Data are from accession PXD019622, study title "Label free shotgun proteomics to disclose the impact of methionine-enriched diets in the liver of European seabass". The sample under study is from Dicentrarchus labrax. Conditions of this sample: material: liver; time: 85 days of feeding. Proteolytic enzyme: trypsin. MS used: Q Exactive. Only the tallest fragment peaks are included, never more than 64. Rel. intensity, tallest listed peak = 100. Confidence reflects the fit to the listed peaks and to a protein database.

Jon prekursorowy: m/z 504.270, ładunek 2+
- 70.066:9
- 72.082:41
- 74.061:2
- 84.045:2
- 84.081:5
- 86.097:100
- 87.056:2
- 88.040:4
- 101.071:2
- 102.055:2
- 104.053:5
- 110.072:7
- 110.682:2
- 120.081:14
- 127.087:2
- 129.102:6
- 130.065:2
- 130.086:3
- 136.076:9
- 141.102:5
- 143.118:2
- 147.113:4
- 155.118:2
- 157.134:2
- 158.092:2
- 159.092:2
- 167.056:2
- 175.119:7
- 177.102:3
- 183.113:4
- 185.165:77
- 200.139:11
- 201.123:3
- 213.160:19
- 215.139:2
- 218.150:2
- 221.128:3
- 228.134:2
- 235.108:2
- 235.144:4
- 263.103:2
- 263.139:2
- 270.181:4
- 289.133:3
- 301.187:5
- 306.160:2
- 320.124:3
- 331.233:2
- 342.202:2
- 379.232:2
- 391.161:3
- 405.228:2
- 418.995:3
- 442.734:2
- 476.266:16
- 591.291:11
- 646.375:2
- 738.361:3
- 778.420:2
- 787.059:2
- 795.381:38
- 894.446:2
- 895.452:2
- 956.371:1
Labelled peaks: 86.097 imm. L/I, 185.165 a2, 72.082 imm. V, 795.381 y7, 213.160 b2, 476.266 y4, 120.081 imm. F, 591.291 y5, 175.119 y1, 104.053 imm. M, 270.181 b3, 88.040 imm. D, 738.361 y6, 391.161 int. GFDA, 289.133 y2-NH3, 320.124 int. GFD, 405.228 y3, 235.108 int. FD-CO, 158.092 y1-NH3, 895.452 y8 iso1, 894.446 y8, 306.160 y2, 263.103 int. FD
Rank 1: LVGFDAVMR
Confidence in the match: very high, 99%
Mods: none | Chemical formula: C45H74N12O12S | Monoisotopic mass: 1006.5270 Da | Explained intensity: 74% | Bonds covered: 8 of 8 | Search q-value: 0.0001 | Protein match: Protein transport protein Sec24C (sec24c, A0A8C4IK23) | Location: 930-938 | Neutral mass: 1006.525 Da | Order not fixed by the main ion series: none